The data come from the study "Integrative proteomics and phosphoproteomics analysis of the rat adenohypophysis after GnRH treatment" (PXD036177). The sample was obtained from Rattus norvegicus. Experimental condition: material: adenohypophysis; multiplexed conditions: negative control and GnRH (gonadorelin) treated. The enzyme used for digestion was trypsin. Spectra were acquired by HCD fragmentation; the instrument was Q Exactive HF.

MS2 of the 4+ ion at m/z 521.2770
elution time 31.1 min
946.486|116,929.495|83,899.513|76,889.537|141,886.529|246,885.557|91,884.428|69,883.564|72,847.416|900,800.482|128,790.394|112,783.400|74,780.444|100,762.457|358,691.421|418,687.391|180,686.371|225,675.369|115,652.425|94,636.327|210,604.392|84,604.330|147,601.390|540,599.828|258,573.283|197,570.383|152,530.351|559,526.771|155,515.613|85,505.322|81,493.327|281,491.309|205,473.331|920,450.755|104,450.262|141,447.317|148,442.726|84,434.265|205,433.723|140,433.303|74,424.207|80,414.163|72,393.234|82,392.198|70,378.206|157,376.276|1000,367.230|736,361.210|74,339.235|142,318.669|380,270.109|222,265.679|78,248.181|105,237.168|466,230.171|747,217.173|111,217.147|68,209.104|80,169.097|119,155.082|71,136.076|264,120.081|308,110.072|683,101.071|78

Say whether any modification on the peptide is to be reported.
Yes, it bears a TMT 6/10/11-plex tag on the N-terminus and a TMT 6/10/11-plex tag on K15.

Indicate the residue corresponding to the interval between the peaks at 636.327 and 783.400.
Gap: 147.073 | Match: phenylalanine (F) | Residue mass: 147.068

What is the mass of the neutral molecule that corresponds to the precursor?
With 1.00728 as the proton mass, (m/z − 1.00728) × 4 = 2081.079 Da.

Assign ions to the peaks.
{"y1+ +K[+229.1629]": 376.276, "y2+ +D": 491.309, "y3+ +L": 604.392, "y4+ +S": 691.421, "y5+ +A": 762.457, "y6+ +H": 899.513, "y6++": 450.262, "y9++ +PAM": 599.828, "b1+ +[+229.1629]-H": 367.230, "b4+ +PGD": 636.327, "b4++": 318.669, "b5+ +F": 783.400, "b5++": 392.198, "b6++ +T": 442.726, "b8++ +PA": 526.771, "b6-H2O++": 433.723, "a1+": 339.235, "int PGD": 270.109, "imm H": 110.072, "imm F": 120.081, "intact tag": 230.171}

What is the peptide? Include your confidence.
[+229.1629]-HPGDFTPAMHASLDK[+229.1629]
Confidence in the match: 0.99
Lower-ranked matches: -

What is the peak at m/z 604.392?
The signal at m/z 604.392 corresponds to y3+, namely the last 3 residues (LDK), charge 1+.

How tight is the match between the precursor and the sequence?
The calculated value is m/z 521.2765, and the resulting error is +0.9 ppm.

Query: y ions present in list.
y1, y2, y3, y4, y5, y6 and y9.